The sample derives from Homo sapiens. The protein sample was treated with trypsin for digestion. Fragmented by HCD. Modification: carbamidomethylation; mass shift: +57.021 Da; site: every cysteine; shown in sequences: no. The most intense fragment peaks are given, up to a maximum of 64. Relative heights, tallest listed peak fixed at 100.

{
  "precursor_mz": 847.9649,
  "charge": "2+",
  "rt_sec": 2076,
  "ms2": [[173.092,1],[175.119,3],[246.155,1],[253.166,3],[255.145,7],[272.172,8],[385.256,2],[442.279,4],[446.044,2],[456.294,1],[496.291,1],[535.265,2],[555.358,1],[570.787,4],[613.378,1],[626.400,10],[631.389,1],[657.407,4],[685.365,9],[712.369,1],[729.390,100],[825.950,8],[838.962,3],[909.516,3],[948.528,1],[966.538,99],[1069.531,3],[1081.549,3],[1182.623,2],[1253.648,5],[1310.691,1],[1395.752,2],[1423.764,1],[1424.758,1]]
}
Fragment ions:
173.092  b2
175.119  y1
255.145  y2-NH3
272.172  y2
385.256  y3
442.279  b4
456.294  y4
496.291  b5-NH3
535.265  b11^2+
555.358  y5
570.787  b12^2+
626.400  y6
729.390  b7
838.962  precursor-H2O^2+
909.516  y9
948.528  y10-H2O
966.538  y10
1069.531  b11
1182.623  y12
1253.648  y13
1395.752  a15
1423.764  b15
1424.758  b15 M+1
Sequence: TAIRATDGPGEAVALPR, 0.99
Modified residues: none
Molecular formula: C72H123N23O24
Monoisotopic mass: 1693.9111 Da
Source protein: Zinc finger and SCAN domain-containing protein 20 (ZSCAN20, P17040)
Position in protein: 413-429
Species: Homo sapiens
Residues whose order the peaks leave open: T1-A2, I3-R4, T6-D7, P9-E11